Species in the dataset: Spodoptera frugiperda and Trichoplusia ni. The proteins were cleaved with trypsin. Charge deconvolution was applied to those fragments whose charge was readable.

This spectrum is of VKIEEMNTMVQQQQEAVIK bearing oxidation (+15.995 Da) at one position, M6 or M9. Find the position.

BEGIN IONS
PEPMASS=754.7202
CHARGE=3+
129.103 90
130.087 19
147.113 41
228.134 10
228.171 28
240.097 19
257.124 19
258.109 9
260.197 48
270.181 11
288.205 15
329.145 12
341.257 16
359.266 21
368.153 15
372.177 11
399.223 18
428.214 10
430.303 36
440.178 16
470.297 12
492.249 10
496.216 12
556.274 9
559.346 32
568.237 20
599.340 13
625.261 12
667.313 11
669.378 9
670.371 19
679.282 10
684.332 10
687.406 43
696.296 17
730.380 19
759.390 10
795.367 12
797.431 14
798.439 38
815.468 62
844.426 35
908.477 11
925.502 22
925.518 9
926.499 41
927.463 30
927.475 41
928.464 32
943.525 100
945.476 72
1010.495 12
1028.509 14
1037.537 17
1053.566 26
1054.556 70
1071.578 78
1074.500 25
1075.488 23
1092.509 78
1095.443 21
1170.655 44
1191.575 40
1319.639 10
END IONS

So it is M9: VKIEEMNTM(ox)VQQQQEAVIK. Agreement with b6 at 730.380, b7 at 844.426 and b8 at 945.476 is found for M9 but not for M6.

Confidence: almost certain
Interpreted peaks: 129.103 = y1-H2O | 130.087 = y1-NH3 | 147.113 = y1 | 228.134 = internal VQ | 228.171 = b2 | 240.097 = internal QE-H2O | 257.124 = internal QQ | 258.109 = internal QE | 260.197 = y2 | 329.145 = internal QEA | 341.257 = b3 | 359.266 = y3 | 372.177 = internal IEE | 428.214 = internal QEAV | 430.303 = y4 | 470.297 = b4 | 559.346 = y5 | 599.340 = b5 | 670.371 = y6-NH3 | 687.406 = y6 | 730.380 = b6 | 798.439 = y7-NH3 | 815.468 = y7 | 844.426 = b7 | 925.518 = y8-H2O | 926.499 = y8-NH3 | 927.463 = b8-H2O | 928.464 = b8-H2O isotope | 943.525 = y8 | 945.476 = b8 | 1028.509 = b9-CH4SO | 1053.566 = y9-H2O | 1054.556 = y9-NH3 | 1071.578 = y9 | 1074.500 = b9-H2O | 1075.488 = b9-NH3 | 1092.509 = b9 | 1170.655 = y10 | 1191.575 = b10 | 1319.639 = b11